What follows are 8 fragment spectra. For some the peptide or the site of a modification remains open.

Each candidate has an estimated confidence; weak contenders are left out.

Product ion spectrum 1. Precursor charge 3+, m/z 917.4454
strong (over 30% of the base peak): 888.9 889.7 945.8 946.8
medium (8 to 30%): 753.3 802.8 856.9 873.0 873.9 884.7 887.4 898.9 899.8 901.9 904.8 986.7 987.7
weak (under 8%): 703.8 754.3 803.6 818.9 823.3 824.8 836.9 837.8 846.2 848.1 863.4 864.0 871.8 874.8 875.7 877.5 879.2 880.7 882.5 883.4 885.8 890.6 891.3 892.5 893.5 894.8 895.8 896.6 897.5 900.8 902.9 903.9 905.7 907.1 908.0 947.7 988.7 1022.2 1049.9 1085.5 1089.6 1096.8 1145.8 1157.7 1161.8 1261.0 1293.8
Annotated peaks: -
Top hit: none found

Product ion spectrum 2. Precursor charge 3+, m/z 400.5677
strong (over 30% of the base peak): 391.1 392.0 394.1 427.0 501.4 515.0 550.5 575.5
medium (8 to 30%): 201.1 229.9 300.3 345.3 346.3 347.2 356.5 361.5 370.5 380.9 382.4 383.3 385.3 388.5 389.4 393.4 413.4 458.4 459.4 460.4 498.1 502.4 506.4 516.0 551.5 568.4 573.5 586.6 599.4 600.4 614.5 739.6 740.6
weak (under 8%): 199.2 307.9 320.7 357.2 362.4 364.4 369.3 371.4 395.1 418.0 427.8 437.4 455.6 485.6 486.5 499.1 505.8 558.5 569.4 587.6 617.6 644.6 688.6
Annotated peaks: -
Top hit: not identified

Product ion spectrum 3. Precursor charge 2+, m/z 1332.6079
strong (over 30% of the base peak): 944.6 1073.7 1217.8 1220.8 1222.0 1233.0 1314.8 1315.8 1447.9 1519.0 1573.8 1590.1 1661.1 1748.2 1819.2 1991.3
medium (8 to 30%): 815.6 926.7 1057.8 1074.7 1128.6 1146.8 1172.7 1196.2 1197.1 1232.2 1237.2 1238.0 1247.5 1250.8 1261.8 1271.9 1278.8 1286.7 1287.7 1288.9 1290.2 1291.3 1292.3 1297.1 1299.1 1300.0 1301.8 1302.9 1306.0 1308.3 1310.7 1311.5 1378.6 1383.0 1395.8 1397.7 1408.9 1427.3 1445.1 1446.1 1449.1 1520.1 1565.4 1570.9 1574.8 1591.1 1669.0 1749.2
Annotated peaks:
815.6  y6
944.6  y7
1073.7  y8
1220.8  y9
1447.9  y11
1519.0  y12
1590.1  y13
1661.1  y14
1748.2  y15
1819.2  y16
1991.3  y18
1146.8  b13
1217.8  b14
1445.1  b16
926.7  y7-H2O
1057.8  b12-H2O
1314.8  b15-NH3
1074.7  y8 isotope
1315.8  b15-NH3 isotope
1446.1  b16 isotope
1520.1  y12 isotope
1591.1  y13 isotope
1749.2  y15 isotope
Top hit: LDSSLASGDASAAANLFEESTSFW(diox)R - 0.80; or none of these - 0.20

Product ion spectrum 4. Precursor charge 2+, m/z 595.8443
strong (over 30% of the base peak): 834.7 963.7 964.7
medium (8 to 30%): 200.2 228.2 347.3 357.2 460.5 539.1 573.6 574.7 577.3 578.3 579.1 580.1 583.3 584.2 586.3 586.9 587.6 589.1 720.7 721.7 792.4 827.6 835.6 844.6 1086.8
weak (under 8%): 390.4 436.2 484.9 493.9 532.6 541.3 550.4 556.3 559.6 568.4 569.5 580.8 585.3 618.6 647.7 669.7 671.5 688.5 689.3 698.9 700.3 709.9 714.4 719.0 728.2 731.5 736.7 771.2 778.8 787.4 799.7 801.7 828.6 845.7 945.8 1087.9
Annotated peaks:
347.3  y3
460.5  y4
573.6  y5
720.7  y6
834.7  y7
963.7  y8
539.1  y9(2+)
228.2  b2
357.2  b3
618.6  b5
731.5  b6
844.6  b7
827.6  b7-NH3
200.2  a2
586.9  precursor-H2O(2+)
828.6  b7-NH3 isotope
835.6  y7 isotope
845.7  b7 isotope
964.7  y8 isotope
Top hit: NLENFILSLK - 0.99

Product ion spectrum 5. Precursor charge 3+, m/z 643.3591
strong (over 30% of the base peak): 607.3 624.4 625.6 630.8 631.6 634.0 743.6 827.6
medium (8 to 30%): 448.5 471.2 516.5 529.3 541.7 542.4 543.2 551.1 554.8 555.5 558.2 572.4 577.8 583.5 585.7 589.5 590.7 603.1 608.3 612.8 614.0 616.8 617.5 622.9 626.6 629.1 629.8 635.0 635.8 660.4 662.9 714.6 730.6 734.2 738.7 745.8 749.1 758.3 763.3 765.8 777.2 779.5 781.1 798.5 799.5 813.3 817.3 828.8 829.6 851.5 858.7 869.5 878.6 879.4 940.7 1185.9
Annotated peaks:
516.5  y4
630.8  y5
743.6  y6
858.7  y7
551.1  y9(2+)
607.3  y10(2+)
583.5  b5
714.6  b6
940.7  b8
471.2  b8(2+)
763.3  b13(2+)
827.6  b7 or b14(2+)
Top hit: LLDLQMLIEDLNLEVR with an M+1 precursor - 0.99

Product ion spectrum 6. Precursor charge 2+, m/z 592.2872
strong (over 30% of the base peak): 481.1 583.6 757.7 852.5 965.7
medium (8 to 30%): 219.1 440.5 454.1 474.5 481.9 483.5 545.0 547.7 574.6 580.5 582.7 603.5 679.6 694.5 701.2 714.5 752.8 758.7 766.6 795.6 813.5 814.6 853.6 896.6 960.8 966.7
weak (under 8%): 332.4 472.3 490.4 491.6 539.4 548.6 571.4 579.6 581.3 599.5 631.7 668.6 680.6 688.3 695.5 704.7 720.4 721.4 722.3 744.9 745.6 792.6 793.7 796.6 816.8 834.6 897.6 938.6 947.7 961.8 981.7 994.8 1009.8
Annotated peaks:
694.5  y6
795.6  y7
852.5  y8
965.7  y9
483.5  y9(2+)
219.1  b2
332.4  b3
490.4  b5
938.6  b9
834.6  y8-H2O
947.7  y9-H2O
474.5  y9-H2O(2+)
583.6  precursor-H2O(2+)
695.5  y6 isotope
796.6  y7 isotope
853.6  y8 isotope
966.7  y9 isotope
Top hit: SMLGTFDADVK - 0.99

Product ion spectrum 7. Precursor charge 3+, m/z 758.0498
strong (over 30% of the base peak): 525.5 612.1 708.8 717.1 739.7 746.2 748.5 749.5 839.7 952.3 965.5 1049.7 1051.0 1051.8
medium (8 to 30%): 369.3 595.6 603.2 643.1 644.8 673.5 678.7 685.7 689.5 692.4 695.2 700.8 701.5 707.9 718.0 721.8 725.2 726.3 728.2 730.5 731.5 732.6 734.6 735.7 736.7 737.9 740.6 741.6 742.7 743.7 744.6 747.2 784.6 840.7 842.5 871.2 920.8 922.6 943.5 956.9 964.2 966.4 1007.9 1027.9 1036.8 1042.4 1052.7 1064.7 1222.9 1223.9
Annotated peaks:
369.3  y3
734.6  y6
1049.7  y9
525.5  y9(2+)
717.1  y13(2+)
1036.8  y19(2+)
839.7  b8
1064.7  b10
1222.9  b12
612.1  b12(2+)
595.6  b6 or y11-H2O(2+)
952.3  b18(2+) or y8
840.7  b8 isotope
1223.9  b12 isotope
Top hit: KAPGQLMLPQGTPM(ox)ADYSPPR with an M+1 precursor - 0.50; or none of these - 0.50

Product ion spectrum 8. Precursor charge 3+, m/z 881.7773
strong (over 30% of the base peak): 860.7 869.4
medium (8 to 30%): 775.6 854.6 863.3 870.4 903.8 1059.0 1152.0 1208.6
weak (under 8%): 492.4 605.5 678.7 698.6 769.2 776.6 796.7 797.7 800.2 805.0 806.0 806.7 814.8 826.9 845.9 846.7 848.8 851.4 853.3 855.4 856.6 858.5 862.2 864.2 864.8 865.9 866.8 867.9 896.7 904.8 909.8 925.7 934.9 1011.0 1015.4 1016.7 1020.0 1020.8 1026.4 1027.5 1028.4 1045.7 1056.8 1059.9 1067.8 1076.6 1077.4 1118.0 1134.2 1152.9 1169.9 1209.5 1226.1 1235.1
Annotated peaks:
492.4  y4
605.5  y5
775.6  y7
903.8  y8
1152.0  y21(2+)
904.8  y8 isotope
Top hit: EVLHSEVSSDTVQN(deam)TIQGLIDAMR - 0.30; or EVLHSEVSSDTVQ(deam)NTIQGLIDAMR - 0.10; or EVLHSEVSSDTVQNTIQGLIDAMR with an M+1 precursor - 0.10; or none of these - 0.50

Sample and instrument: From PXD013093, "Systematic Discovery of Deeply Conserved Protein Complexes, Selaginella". The material is from Selaginella moellendorffii. Proteolysis was carried out with trypsin. Note that the instrument was Orbitrap Fusion Lumos. Fragments were measured at unit resolution, so match them within 0.5 m/z.